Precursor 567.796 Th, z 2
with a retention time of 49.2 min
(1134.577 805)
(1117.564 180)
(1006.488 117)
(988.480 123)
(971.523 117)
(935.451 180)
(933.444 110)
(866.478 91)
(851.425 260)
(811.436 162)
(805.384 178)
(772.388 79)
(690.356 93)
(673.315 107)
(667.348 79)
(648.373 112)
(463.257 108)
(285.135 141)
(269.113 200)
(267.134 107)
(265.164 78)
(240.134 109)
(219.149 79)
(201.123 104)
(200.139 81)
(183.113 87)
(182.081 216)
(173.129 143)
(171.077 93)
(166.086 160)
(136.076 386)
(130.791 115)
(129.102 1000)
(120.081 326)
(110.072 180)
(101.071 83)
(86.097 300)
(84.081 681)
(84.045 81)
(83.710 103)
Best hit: KAYVEKFSY
Chance of being right: 99%
Modified residues: none; Intensity explained: 46%; Residues the ladder does not order: E5-F7
Fragment matches:
immonium E-H2O: 84.05
immonium K-NH3: 84.08
immonium F: 120.08
immonium Y: 136.08
y1: 182.08
b2-NH3: 183.11
b2: 200.14
y2: 269.11
y5: 673.32
y6: 772.39
b7: 866.48
y7: 935.45
y8-H2O: 988.48
y8: 1006.49
precursor: 1134.58

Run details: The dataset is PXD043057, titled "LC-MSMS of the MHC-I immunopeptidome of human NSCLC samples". The biological material was derived from Homo sapiens. Proteogenomic study of the MHC class I immunopeptidome of primary non-small cell lung cancer tumors, using sample-specific RNA-seq databases to identify MHC I-associated peptides and classify them as mutated or unmutated tumor antigens. All runs are tumor samples from individual patients, some injected twice, with no treatment or control groups. Sample conditions: material: lung tumor tissue; clinical group: non-small cell lung carcinoma; extract: MHC class I immunoprecipitation (W6/32), eluted peptides. Digestion enzyme: none used. The spectra were recorded on orbitrap.